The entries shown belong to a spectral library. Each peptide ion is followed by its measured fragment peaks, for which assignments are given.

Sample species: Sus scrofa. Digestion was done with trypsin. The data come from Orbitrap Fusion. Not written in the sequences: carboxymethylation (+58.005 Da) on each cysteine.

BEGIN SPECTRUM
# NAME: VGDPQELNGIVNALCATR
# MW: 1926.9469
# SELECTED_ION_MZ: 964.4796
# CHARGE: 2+
        mz      Abund        Ion
================================
   173.473      10000
  1189.601       1130        y11
   829.427        767  y15^2 13C
  1075.557        764        y10
   905.454        753         y8
   173.459        746
   173.507        738
   828.924        563      y15^2
  1302.687        499        y12
   806.390        443         y7
  1018.563        335
   508.220        327         y4
   355.162        307 internal PQE
   739.364        301         b7
   777.336        291
   820.910        255 y15-NH3^2 13C
   776.829        254
   404.183        229
   626.278        226         b6
   692.337        214         y6
  1431.727        211        y13
   226.119        187
  1345.739        184
   802.902        175
   241.117        154
   482.321        154
  1197.584        150
   482.235        145
   955.955        137
   787.528        131
  1207.279        131
   820.405        131  y15-NH3^2
  1134.377        131
   621.301        124         y5
   456.335        113
   221.046        111
END SPECTRUM
How sure: high

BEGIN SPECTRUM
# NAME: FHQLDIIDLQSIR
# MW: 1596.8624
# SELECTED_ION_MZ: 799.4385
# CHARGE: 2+
        mz      Abund        Ion
================================
   285.135      10000         b2
  1313.745       9961        y11
  1185.688       6650        y10
  1072.602       4841         y9
   413.194       4785         b3
   844.491       2922         y7
   725.907       2766      y12^2
   957.575       2739         y8
  1296.727       2722    y11-NH3
   731.404       2053         y6
   616.380       2014         y5
   925.549       1831
   268.108       1760
   781.921       1733
   790.933       1715 precursor-NH3^2
   755.438       1694
   257.140       1493         a2
   641.308       1334         b5
  1295.739       1184    y11-H2O
   526.278       1124         b4
   754.388       1016         b6
   708.387        895
  1024.619        721
   175.119        666         y1
   790.427        651 precursor-H2O^2
   166.061        635
   867.466        609         b7
   982.496        596         b8
   407.205        566
   742.410        561
   929.421        558
   375.234        540         y3
   266.125        502 internal HQ
   767.457        499
   503.296        481         y4
   730.894        480
   912.556        479
   648.870        477  y11-NH3^2
  1125.658        470
   648.377        447  y11-H2O^2
END SPECTRUM
How sure: high

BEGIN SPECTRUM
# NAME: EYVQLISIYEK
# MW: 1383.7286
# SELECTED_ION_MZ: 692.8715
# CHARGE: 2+
        mz      Abund        Ion
================================
   865.503      10000         y7
   752.419       9980         y6
   639.336       9189         y5
   265.118       8374         a2
   993.560       7993         y8
   293.113       6206         b2
   173.471       6074
  1092.628       4697         y9
   976.536       4573     y8-NH3
   439.219       4075         y3
   228.134       2803 internal VQ
   502.230       2698     b4-H2O
   374.171       2350     b3-H2O
   275.102       2277     b2-H2O
   488.280       2177   y8-H2O^2
   247.107       1862
   615.314       1849     b5-H2O
   552.302       1583         y4
   346.176       1398
   136.075       1367     imm(Y)
   391.197       1326 internal YVQ
   147.112       1230         y1
   276.155       1075         y2
   392.183        880         b3
   975.549        858     y8-H2O
   341.219        836 internal VQL
   173.507        805
   173.459        786
   258.145        784     y2-H2O
   633.324        730         b5
   588.307        667
   129.102        659     y1-H2O
   520.240        652         b4
   296.197        648
   242.150        539 internal QL
   630.828        536
   211.107        467
   235.143        464
   214.155        455 internal QL-CO
   406.197        426 internal IYE
END SPECTRUM
How sure: high

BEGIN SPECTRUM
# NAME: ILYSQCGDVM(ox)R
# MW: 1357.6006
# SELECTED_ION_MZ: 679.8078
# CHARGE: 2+
        mz      Abund        Ion
================================
   173.472      10000
   969.377       8237         y8
   199.180       7026         a2
  1132.440       6807         y9
   227.175       5254         b2
   754.288       5142         y6
   873.495       4836
   136.075       3757     imm(Y)
  1068.445       3662   y9-CH4SO
   905.378       3020   y8-CH4SO
   872.494       2769
   882.343       2474         y7
   557.744       2296
   593.271       2051         y5
   757.431       1965
   690.288       1801   y6-CH4SO
   157.133       1733
   566.725       1724       y9^2
   988.536       1655
   888.392       1555
   987.531       1517
   175.119       1381         y1
  1114.478       1290
   186.087       1168
   986.534       1153
   865.319        948     y7-NH3
   185.128        940
   249.160        938
   421.223        938         y3
   432.673        928   y7-H2O^2
   173.506        884
   871.488        883
   984.555        883
   251.102        876 internal YS
   818.345        867   y7-CH4SO
   985.540        865
  1173.621        864
   781.748        859
   887.387        849
   129.102        843
END SPECTRUM
How sure: high

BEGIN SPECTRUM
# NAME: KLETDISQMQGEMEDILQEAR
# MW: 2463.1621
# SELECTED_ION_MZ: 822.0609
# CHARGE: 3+
        mz      Abund        Ion
================================
   173.497      10000
   973.494       3843         y8
  1290.601       3770        y11
   616.342       3735         y5
   844.457       2959         y7
  1046.522       2957         b9
  1104.539       2893         y9
   915.479       2649         b8
   700.387       2583         b6
   503.258       2172         y4
   173.506       1930
  1360.630       1401        b12
   729.428       1392         y6
  1180.661       1113
   375.197       1081         y3
  1174.582       1057        b10
   856.510       1037
  1115.733        995
   987.474        994
   688.371        994
   347.061        991
  1105.557        983
   927.447        973
   242.187        955         b2
   587.300        922         b5
   516.534        878
   808.495        831
   645.798        790      y11^2
   282.385        776
   246.158        742         y2
   292.467        727
   293.888        666
   175.117        621         y1
   159.704        523
END SPECTRUM
How sure: high